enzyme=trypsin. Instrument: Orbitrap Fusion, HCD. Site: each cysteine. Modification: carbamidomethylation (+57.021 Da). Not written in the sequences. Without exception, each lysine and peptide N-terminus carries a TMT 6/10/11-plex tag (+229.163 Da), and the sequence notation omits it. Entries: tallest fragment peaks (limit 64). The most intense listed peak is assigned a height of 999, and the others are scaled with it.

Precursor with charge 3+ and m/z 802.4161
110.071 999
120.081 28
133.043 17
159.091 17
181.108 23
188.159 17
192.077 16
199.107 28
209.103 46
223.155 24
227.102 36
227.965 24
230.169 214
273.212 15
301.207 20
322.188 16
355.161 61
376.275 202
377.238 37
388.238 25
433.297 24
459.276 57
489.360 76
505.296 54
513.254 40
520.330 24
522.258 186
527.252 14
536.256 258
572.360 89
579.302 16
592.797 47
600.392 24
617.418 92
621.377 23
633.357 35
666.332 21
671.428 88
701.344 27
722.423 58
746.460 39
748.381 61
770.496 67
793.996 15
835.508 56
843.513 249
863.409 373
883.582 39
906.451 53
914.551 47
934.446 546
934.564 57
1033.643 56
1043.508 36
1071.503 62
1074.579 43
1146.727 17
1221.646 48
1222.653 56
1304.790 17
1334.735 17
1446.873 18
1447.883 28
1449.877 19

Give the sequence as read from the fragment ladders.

In neutral form, the 3+ precursor at m/z 802.4161 has a mass of 2404.226 Da.

y series | from C-terminus | start H2O + H+ (19.018):
y1 376.275: +357.257 = K(+229.16)
y2 489.360: +113.085 = L/I
y3 617.418: +128.058 = Q
y4 746.460: +129.042 = E
y5 843.513: +97.053 = P
y6 914.551: +71.038 = A
y7 1074.579: +160.028 = C(+57.02)
y8 1221.646: +147.067 = F
y9 1334.735: +113.089 = L/I
Last y ion to MH+: 1070.50 = residues not identified by this step

Take a proton (1.007) as the start and read the b series from the N-terminus:
b1 377.238: +376.231 = F with the terminal +229.16
b2 505.296: +128.058 = Q
b3 633.357: +128.061 = Q
b4 748.381: +115.024 = D
b5 863.409: +115.028 = D
b6 934.446: +71.037 = A
b7 1071.503: +137.057 = H

For the matched peptide, FQQDDAHIFCAPEQIK, the calculated mass is 2404.225 Da. These steps cannot tell L from I.

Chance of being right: 99%
Peak annotations: imm. H = 110.071; b6 = 934.446; b5 = 863.409; b7^2 = 536.256; y5 = 843.513; cleaved tag = 230.169; y1 = 376.275; y3 = 617.418; y2 = 489.360; b7 = 1071.503; PEQ internal = 355.161; b4 = 748.381; y8 isotope = 1222.653; b2 = 505.296; a6 = 906.451; y8 = 1221.646; b8^2 = 592.797; y6 = 914.551; AH internal = 209.103; y7 = 1074.579; y4 = 746.460; b1 = 377.238; a7 = 1043.508; PE internal = 227.102; b3 = 633.357; PE-CO internal = 199.107; imm. F = 120.081; y3-NH3 = 600.392; AH-CO internal = 181.108; b9^2 = 666.332; imm. C(cam) = 133.043; y9 = 1334.735; AHI internal = 322.188; b7-H2O^2 = 527.252